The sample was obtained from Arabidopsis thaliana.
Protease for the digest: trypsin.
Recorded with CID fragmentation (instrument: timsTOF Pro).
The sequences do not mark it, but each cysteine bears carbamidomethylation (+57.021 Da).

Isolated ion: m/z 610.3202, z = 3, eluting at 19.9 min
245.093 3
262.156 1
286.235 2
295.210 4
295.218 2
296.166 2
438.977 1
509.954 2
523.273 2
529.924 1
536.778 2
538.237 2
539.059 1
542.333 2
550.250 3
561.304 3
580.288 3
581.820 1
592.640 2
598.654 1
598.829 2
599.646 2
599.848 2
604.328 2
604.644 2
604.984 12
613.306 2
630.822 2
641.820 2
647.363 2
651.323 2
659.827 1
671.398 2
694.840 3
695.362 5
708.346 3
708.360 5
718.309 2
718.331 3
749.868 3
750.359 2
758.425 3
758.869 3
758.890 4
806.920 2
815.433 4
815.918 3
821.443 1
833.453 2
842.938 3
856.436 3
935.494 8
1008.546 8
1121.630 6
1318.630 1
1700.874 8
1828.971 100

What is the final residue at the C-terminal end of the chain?
It is arginine (R).

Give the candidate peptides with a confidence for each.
{"KALQAGTSHNLGQNFSR": "99%"}

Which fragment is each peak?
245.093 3 n/a
262.156 1 y2
286.235 2 n/a
295.210 4 b3-H2O
295.218 2 n/a
296.166 2 n/a
438.977 1 n/a
509.954 2 n/a
523.273 2 y4
529.924 1 n/a
536.778 2 y9++
538.237 2 n/a
539.059 1 n/a
542.333 2 n/a
550.250 3 n/a
561.304 3 b11++
580.288 3 y10++
581.820 1 n/a
592.640 2 n/a
598.654 1 n/a
598.829 2 n/a
599.646 2 n/a
599.848 2 n/a
604.328 2 parent-H2O+++
604.644 2 parent-NH3+++
604.984 12 n/a
613.306 2 n/a
630.822 2 y11++
641.820 2 n/a
647.363 2 n/a
651.323 2 y5
659.827 1 n/a
671.398 2 n/a
694.840 3 y13++
695.362 5 n/a
708.346 3 y6
708.360 5 n/a
718.309 2 n/a
718.331 3 n/a
749.868 3 y14-H2O++
750.359 2 y14-NH3++
758.425 3 n/a
758.869 3 y14++
758.890 4 n/a
806.920 2 n/a
815.433 4 n/a
815.918 3 n/a
821.443 1 y7
833.453 2 n/a
842.938 3 n/a
856.436 3 n/a
935.494 8 n/a
1008.546 8 b10
1121.630 6 b11
1318.630 1 n/a
1700.874 8 y16
1828.971 100 n/a

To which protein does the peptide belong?
Proline--tRNA ligase, chloroplastic/mitochondrial (OVA6, Q9FYR6), residues 281 to 297; the same sequence is also encoded elsewhere (other genes: 1).